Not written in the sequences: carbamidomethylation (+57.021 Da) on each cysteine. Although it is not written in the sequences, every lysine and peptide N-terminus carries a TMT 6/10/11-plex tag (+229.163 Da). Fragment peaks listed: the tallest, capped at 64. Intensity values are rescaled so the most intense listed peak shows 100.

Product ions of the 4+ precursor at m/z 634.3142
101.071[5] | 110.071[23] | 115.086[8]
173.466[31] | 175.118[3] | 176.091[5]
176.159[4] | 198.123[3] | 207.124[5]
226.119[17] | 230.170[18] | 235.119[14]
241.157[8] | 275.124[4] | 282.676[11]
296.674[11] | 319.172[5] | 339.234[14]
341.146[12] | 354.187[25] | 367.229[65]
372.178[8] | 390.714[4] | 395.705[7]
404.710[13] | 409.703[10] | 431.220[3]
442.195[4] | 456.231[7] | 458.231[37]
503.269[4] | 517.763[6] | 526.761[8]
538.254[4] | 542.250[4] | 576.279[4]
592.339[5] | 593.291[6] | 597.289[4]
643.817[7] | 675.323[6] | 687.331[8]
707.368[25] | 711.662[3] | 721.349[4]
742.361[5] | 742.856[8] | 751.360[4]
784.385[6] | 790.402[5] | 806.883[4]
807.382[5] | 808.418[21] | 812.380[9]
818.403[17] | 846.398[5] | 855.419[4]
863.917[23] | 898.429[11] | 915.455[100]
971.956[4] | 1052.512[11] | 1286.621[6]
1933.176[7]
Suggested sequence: HPQDTPQQSPHHPPQHHGSR - 0.99
Molecular formula: C105[13C]4H161N38[15N]O32; Mass error: +0.1 ppm; Cleavages seen: 15 of 19; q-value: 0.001; Observed mass: 2533.228 Da; Order not fixed by the main ion series: P2-Q3, P6-Q7, P10-H11, G18-S19
Interpreted peaks:
Imm-Q: 101.071
Imm-H: 110.071
y1+: 175.118
internal PQ-CO: 198.123
internal PH-CO: 207.124
internal PQ: 226.119
tag ion: 230.170
internal PH: 235.119
internal HH: 275.124
b3++: 296.674
y3+: 319.172
a1+: 339.234
internal PQD: 341.146
b4++: 354.187
b1+: 367.229
internal PHH: 372.178
b5-H2O++: 395.705
b5++: 404.710
y7++: 409.703
internal PQDT: 442.195
y4+: 456.231
y8++: 458.231
y9++: 526.761
y15+++: 576.279
b3+: 592.339
y5+: 593.291
internal PPQHH: 597.289
y11++: 643.817
internal PQQSPH: 675.323
y12++: 687.331
b4+: 707.368
y6+: 721.349
y13-H2O++: 742.361
y13-H2O++ isotope: 742.856
y13++: 751.360
b5-H2O+: 790.402
y14-NH3++: 806.883
y14-NH3++ isotope: 807.382
b5+: 808.418
y7+: 818.403
y15++: 863.917
y8-NH3+: 898.429
y8+: 915.455
y17++: 971.956
y9+: 1052.512
y11+: 1286.621

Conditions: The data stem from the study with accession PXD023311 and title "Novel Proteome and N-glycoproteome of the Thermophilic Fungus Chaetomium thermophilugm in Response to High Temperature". The sample is from Thermochaetoides thermophila. Recorded for this sample: strain: CGMCC 3.17990; material: mycelium; medium: CCM medium; time: 3 days growth; temperature: 30, 50 and 55 °C mixed in one TMT set; fraction: 4. The protease here was trypsin. Setup: Q Exactive Plus, HCD.